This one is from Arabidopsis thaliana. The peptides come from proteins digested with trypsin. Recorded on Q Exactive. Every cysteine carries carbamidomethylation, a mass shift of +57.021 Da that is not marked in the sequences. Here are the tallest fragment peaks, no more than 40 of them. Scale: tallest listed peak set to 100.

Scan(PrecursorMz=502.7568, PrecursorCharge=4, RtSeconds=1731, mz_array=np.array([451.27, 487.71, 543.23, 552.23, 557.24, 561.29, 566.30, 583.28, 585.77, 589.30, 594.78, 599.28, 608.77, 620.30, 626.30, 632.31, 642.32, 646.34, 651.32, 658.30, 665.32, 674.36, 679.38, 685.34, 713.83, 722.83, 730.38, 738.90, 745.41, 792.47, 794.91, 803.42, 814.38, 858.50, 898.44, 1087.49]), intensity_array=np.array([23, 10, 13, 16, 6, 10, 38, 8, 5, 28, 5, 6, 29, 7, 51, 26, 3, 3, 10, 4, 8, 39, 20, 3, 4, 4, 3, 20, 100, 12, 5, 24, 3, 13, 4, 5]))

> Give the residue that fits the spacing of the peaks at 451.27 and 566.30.
Here the gap is 115.03, a match for aspartate (D) with its residue mass of 115.03.

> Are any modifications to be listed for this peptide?
No, there is none to report.

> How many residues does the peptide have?
It contains 16 residues.

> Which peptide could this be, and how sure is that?
- IECEKGNRNDLLDYLR: almost certain

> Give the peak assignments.
y(3) = 451.27; y(4) = 566.30; y(5) = 679.38; y(6) = 792.47; y(10)²⁺ = 646.34; y(12)²⁺ = 738.90; y(13)²⁺ = 803.42; y(14)³⁺ = 589.30; y(15)³⁺ = 632.31; b(10)²⁺ = 608.77; b(11)²⁺ = 665.32; y(12)-NH3²⁺ = 730.38; y(13)-NH3²⁺ = 794.91

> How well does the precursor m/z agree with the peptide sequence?
The error is +6.8 ppm, given a calculated m/z of 502.7534.

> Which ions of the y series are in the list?
y3, y4, y5, y6, y10, y12, y13, y14 and y15.